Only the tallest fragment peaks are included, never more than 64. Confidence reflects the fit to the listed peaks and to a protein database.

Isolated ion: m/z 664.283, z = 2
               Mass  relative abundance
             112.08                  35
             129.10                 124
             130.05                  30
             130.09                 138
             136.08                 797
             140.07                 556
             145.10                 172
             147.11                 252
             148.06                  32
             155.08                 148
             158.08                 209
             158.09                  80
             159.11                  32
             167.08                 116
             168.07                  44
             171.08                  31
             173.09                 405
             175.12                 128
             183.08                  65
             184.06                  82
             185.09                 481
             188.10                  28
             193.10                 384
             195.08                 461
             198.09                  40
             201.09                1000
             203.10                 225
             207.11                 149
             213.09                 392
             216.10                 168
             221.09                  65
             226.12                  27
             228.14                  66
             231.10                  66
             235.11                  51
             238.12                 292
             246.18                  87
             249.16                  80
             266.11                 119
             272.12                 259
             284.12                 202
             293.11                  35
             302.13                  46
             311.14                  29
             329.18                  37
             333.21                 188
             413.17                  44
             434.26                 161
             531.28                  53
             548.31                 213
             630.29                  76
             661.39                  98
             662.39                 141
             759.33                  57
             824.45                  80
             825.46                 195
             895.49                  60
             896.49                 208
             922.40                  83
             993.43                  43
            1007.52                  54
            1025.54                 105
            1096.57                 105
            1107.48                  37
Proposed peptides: {"GYNAYEYYER": "99%"}
Modifications: none | Cleavages seen: 6 of 9 | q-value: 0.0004 | Measured neutral mass: 1326.551 Da | Residues whose order the peaks leave open: G1-Y2, Y7-E9
Peak labels: imm. Y at 136.08 | y1-NH3 at 158.09 | y1 at 175.12 | a2 at 193.10 | b2 at 221.09 | y4 at 630.29 | y5 at 759.33 | y6 at 922.40 | y7 at 993.43 | y8 at 1107.48

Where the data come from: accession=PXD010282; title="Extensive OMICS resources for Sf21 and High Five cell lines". Species listed for the study: Spodoptera frugiperda and Trichoplusia ni. Experimental condition: strain: Sf21; material: cells; extract: tryptic peptides, high pH reversed-phase prefractionated; method: MaxQuant Andromeda peak list, HCD FTMS. The peptides result from digestion with trypsin. Processing: isotope clusters collapsed and converted to charge 1; other peaks left as measured.